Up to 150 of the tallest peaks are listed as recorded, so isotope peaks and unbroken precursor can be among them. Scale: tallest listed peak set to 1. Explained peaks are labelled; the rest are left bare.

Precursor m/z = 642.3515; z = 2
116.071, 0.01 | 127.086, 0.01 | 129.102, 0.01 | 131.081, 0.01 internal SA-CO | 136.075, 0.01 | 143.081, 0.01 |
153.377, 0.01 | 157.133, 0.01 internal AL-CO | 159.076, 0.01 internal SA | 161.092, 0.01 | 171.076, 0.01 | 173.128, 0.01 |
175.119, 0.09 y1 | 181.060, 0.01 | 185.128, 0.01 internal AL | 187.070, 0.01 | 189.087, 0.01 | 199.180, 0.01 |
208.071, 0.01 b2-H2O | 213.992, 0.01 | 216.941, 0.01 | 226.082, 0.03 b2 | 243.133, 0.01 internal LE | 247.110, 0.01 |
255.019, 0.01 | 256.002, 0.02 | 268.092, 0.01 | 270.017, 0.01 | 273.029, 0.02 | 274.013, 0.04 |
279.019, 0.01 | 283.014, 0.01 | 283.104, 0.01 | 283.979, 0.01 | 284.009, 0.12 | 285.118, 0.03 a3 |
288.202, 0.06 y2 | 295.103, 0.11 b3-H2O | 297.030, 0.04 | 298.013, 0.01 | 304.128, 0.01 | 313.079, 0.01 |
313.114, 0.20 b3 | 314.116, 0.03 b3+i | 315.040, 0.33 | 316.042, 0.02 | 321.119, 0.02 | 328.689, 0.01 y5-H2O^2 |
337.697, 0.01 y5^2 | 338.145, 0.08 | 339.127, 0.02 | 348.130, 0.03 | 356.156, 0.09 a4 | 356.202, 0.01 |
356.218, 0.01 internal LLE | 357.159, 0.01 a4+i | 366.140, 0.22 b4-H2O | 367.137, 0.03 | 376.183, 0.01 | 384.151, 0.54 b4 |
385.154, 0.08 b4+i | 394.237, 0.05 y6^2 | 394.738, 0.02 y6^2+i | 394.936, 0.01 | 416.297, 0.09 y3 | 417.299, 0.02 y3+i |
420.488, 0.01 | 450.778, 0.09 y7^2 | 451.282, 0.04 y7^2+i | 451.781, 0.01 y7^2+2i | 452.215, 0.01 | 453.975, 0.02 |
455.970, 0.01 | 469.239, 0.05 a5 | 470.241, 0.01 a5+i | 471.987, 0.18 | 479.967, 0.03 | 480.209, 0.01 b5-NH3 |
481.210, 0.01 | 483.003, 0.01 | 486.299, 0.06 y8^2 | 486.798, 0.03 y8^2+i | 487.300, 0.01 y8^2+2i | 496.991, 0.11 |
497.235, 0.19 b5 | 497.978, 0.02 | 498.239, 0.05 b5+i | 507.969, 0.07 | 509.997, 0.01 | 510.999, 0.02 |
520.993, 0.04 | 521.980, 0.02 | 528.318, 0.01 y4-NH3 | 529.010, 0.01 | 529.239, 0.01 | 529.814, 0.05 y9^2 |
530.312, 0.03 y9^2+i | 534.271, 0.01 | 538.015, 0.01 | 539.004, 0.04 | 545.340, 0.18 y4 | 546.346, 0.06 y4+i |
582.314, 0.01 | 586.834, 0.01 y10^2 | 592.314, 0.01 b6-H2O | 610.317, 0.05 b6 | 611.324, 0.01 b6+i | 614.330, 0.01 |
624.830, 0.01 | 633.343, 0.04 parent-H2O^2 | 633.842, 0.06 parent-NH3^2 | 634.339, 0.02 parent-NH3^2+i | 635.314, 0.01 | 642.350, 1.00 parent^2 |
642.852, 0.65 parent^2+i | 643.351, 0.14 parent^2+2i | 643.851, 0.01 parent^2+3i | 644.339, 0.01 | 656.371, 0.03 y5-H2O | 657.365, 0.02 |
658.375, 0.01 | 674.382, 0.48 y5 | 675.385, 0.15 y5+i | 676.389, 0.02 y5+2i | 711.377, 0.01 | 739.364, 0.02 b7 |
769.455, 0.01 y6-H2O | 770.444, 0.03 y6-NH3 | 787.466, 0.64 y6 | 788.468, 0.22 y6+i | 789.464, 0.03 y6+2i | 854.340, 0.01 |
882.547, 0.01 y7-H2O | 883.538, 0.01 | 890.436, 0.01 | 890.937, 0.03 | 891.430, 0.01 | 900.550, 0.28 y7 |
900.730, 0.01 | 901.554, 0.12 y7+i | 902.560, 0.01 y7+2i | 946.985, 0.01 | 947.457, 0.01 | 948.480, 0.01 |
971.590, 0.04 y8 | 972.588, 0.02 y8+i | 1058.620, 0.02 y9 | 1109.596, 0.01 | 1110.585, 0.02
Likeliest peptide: [Gln->pyro-Glu]-QNSALLEEKLR (prob. 99%)
Modified residues: cyclisation to pyroglutamate on the N-terminus
Chemical formula: C55H94N16O19
Error: +0.3 ppm
Bond coverage: 10 of 10
Species: Homo sapiens
Observed mass: 1282.688 Da
Stretches of unproven order: none

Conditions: Species sampled: Homo sapiens. Enzyme: trypsin. Which fragmentation method? HCD.